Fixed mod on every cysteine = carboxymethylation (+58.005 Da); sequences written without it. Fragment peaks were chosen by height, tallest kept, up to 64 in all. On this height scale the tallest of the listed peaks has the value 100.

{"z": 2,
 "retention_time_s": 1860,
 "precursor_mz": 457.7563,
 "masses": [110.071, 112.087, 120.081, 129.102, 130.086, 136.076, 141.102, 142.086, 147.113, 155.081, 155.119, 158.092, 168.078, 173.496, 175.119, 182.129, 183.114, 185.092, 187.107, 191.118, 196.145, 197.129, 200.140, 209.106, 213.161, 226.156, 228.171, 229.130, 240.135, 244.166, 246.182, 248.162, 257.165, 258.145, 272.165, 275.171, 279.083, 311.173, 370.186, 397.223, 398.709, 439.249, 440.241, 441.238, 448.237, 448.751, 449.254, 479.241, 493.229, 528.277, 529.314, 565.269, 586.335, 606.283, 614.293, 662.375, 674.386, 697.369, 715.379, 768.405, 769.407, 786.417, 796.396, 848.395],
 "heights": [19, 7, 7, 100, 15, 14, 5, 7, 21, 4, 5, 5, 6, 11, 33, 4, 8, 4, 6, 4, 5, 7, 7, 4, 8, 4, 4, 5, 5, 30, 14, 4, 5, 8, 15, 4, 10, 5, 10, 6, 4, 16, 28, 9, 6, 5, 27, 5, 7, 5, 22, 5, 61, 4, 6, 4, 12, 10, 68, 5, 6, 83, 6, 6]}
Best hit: KAEGPGLSR (confidence 99%)
Modifications: none; Chemical formula: C38H67N13O13; Calculated monoisotopic mass: 913.4981 Da; Precursor mass error: -0.1 ppm; Intensity explained: 40%; Backbone bonds with an ion: 5 of 8; Source protein: Filamin-A (FLNA, P21333); Location: 876-884; Observed mass: 913.498 Da; Specificity: one end was not made by the enzyme
Fragment matches: y8 at 786.42, y7 at 715.38, y6 at 586.34, y1 at 175.12, y5 at 529.31, y7-H2O at 697.37, b2-NH3 at 183.11, int(GLS) at 258.15, R-NH3 immonium at 112.09, b2 at 200.14, prec-H2O++ at 448.75, b3-H2O at 311.17, y8-H2O at 768.41, y1-NH3 at 158.09, int(GLS-H2O) at 240.14, b2-H2O at 182.13, b4-NH3++ at 185.09

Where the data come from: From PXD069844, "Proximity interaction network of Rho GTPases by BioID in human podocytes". The sample originates from Homo sapiens. Conditions of this sample: material: immortalized podocytes, streptavidin pulldown; treatment: BioID bait Cdc42; genotype: wild type. Peptides were produced with trypsin as the protease. Acquisition instrument: Orbitrap Fusion.